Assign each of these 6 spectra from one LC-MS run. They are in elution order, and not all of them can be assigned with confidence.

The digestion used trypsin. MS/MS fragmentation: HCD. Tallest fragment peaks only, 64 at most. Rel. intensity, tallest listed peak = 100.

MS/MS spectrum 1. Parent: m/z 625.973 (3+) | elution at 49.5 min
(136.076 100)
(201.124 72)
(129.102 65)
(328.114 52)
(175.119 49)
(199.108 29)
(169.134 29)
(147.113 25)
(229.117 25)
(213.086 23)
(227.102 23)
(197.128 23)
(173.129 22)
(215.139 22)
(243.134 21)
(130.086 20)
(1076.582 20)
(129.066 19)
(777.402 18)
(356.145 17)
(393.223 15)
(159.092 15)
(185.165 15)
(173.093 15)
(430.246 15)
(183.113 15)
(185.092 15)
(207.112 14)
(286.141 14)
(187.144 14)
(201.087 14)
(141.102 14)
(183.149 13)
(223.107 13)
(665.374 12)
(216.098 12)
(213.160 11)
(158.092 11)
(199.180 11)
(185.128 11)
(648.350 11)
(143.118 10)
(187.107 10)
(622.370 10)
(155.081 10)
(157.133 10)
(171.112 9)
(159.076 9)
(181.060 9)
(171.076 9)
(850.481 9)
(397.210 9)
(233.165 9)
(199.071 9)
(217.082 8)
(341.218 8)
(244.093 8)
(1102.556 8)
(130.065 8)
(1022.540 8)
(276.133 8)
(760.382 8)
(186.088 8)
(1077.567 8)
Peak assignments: none
Putative peptide: unidentified

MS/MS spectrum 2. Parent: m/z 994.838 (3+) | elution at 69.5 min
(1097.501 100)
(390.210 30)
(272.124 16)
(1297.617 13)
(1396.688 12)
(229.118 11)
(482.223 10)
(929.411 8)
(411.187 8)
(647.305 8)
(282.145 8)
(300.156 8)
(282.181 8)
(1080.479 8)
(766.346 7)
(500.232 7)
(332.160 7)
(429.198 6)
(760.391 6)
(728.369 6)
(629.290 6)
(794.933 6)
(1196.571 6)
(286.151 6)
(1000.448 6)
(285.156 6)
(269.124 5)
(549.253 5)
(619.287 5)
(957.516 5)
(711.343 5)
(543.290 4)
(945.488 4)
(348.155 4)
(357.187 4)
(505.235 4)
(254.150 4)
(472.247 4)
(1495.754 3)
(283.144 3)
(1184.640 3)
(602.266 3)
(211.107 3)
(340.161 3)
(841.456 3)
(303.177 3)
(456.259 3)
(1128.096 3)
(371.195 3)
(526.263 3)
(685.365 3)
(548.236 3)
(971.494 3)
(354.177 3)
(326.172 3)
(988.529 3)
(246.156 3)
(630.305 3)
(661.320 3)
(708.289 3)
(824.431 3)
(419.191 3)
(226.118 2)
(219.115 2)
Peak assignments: none
Putative peptide: no peptide assigned

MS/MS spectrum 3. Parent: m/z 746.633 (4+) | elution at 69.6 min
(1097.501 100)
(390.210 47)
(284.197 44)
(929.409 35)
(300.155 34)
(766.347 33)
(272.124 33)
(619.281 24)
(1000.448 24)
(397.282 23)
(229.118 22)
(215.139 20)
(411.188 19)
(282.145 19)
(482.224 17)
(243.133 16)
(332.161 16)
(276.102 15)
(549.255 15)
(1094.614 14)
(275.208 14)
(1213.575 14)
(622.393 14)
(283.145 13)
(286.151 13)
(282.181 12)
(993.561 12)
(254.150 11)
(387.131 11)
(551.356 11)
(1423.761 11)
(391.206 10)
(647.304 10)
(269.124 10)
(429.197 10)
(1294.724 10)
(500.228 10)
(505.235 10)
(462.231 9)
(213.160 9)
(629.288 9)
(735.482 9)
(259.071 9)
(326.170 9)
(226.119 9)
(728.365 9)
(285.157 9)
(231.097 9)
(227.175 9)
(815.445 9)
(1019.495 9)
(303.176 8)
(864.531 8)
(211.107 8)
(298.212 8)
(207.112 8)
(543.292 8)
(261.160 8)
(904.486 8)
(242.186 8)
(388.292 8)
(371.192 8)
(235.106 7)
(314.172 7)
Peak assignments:
303.176,y2 +QR
390.210,y3 +S
505.235,y4 +D
619.281,y5 +N
766.347,y6 +F
929.409,y7 +Y
1000.448,y8 +A
1097.501,y9 +P
549.255,y9^2
300.155,b2 +(cam)-EI
371.192,b3 +A
500.228,b4 +E
286.151,y2-17
282.145,b2-18
482.224,b4-18
272.124,int. AEA
285.157,int. NAV
314.172,int. IAE
332.161,int. PAY
Putative peptide: (cam)-EIAEAYLGSAIKNAVVTVPAYFNDSQR (prob. 0.30) / E(cam)IAEAYLGSAIKNAVVTVPAYFNDSQR (prob. 0.05) / another sequence or form (prob. 0.65)
Same sequence; the site is what is uncertain.

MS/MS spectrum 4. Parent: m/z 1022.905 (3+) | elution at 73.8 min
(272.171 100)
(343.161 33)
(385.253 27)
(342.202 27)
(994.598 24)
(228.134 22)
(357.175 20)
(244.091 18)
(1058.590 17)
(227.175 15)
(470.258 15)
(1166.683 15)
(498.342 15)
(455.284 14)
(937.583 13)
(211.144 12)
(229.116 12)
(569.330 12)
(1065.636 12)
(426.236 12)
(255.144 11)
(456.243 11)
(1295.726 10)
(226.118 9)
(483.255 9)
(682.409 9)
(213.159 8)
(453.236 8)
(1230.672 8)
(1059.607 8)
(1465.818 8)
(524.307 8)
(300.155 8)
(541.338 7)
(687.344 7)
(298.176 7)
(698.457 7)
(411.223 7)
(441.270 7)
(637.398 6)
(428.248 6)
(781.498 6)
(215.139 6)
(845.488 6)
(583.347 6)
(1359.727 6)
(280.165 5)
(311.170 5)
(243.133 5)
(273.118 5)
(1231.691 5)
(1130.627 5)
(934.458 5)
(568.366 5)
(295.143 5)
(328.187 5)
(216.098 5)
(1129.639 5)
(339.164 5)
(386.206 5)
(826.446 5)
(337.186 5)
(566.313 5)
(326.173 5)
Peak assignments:
272.171,y2 +PR
385.253,y3 +I
498.342,y4 +L
698.457,y6 +TV
845.488,y7 +M(ox)
1058.590,y10 +GGV
1129.639,y11 +A
1230.672,y12 +T
1359.727,y13 +E
228.134,b2 +VQ
343.161,b3 +D
456.243,b4 +L
569.330,b5 +L
682.409,b6 +L
255.144,y2-17
937.583,y9-64
994.598,y10-64
1065.636,y11-64
1166.683,y12-64
1295.726,y13-64
428.248,a4
273.118,int. SQG
280.165,int. VTP-18
298.176,int. VTP
300.155,int. GLE
328.187,int. LDV
342.202,int. DLL
357.175,int. QDL
426.236,int. PLSQ
441.270,int. LLDV
455.284,int. DLLL
470.258,int. QDLL
483.255,int. PLSQG
Putative peptide: VQDLLLLDVTPLSQGLETAGGVM(ox)TVLIPR isolated at M+2 (prob. 0.98)
Modified residues: oxidation on M23
Cleavages seen: 14 of 28
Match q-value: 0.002

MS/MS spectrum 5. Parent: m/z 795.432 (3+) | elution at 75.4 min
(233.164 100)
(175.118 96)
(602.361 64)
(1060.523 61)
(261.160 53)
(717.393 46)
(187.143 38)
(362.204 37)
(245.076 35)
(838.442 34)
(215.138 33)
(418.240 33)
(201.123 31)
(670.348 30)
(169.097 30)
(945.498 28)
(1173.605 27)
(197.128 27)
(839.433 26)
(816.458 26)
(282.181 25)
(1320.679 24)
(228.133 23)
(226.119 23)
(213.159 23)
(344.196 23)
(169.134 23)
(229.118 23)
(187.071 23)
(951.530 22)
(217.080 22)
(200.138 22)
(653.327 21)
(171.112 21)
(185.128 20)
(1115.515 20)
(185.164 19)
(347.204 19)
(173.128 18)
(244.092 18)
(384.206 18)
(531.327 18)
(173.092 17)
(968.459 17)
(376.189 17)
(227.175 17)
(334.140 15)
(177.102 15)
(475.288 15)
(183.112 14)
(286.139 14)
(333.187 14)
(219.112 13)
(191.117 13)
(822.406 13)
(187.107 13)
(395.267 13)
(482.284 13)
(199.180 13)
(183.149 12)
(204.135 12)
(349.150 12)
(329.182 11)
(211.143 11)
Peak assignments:
175.118,y1 +R
347.204,y3 +TA
418.240,y4 +A
531.327,y5 +I
602.361,y6 +A
717.393,y7 +D
816.458,y8 +V
945.498,y9 +E
1060.523,y10 +D
1173.605,y11 +I
1320.679,y12 +F
185.128,b2 +LA
670.348,b6
384.206,b7^2 +P
838.442,b8 +A
951.530,b9 +I
653.327,b6-17
282.181,int. PAI
286.139,int. VDA
376.189,int. FID
395.267,int. PAII
Putative peptide: LAK(carb)ENAPAIIFIDEVDAIATAR (prob. 0.65) / (carb)-LAKENAPAIIFIDEVDAIATAR (prob. 0.25) / another sequence or form (prob. 0.10)
Same sequence; the site is what is uncertain.

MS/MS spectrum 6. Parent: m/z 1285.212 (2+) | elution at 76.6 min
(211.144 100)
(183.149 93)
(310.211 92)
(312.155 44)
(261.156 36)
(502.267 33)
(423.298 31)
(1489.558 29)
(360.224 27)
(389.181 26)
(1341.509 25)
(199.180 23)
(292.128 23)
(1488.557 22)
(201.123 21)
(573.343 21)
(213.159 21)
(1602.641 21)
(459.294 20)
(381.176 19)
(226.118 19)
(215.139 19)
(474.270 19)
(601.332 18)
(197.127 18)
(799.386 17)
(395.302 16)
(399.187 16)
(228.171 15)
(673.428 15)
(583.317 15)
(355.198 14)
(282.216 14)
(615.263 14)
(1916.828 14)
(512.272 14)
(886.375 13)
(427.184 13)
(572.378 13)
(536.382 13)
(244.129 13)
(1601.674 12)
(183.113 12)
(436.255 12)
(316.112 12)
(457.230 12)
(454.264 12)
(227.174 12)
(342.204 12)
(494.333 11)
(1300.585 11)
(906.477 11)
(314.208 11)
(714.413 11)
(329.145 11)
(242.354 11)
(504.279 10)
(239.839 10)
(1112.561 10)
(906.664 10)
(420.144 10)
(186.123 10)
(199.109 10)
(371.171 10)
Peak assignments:
261.156,y2 +NK
360.224,y3 +V
459.294,y4 +V
572.378,y5 +L
673.428,y6 +T
292.128,b3 +SGF
389.181,b4 +P
502.267,b5 +I
601.332,b6 +V
714.413,b7 +I
244.129,y2-17
371.171,b4-18
583.317,b6-18
474.270,a5
573.343,a6
Putative peptide: SGFPIVIIAEDIEQEALATLVVNK (prob. 0.90)
Modified residues: none
Cleavages seen: 10 of 23
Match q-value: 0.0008